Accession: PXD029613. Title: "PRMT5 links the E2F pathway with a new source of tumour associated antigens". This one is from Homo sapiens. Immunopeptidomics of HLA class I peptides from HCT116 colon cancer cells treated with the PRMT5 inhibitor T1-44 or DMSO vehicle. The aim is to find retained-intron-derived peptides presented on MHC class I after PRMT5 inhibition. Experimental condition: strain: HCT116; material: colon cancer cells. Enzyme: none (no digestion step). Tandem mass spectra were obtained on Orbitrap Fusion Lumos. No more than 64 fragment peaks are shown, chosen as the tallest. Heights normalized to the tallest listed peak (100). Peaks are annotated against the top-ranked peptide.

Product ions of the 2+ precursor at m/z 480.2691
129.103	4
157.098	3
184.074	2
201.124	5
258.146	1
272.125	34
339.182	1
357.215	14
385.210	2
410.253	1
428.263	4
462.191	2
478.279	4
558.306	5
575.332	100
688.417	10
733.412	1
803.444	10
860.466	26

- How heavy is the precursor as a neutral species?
  Using (m/z − 1.00728) × 2, the mass is 958.524 Da.

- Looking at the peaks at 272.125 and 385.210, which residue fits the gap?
  The match is leucine or isoleucine (L/I): gap 113.085, residue mass 113.084.

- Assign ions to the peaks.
  478.28: y4
575.33: y5
688.42: y6
803.44: y7
860.47: y8
157.10: b2
272.13: b3
385.21: b4
558.31: y5-NH3
129.10: a2
357.22: a4
410.25: internal-PGVR

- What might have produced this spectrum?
  VGDIPGVRF (prob. 99%)

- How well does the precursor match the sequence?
  The deviation from the calculated m/z of 480.2691 is 0.0 ppm.

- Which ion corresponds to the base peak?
  The annotation at m/z 575.332 is y5, which stands for the last 5 residues (PGVRF), charge 1+.

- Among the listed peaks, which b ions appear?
  b2, b3 and b4.

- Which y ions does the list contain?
  y4, y5, y6, y7 and y8.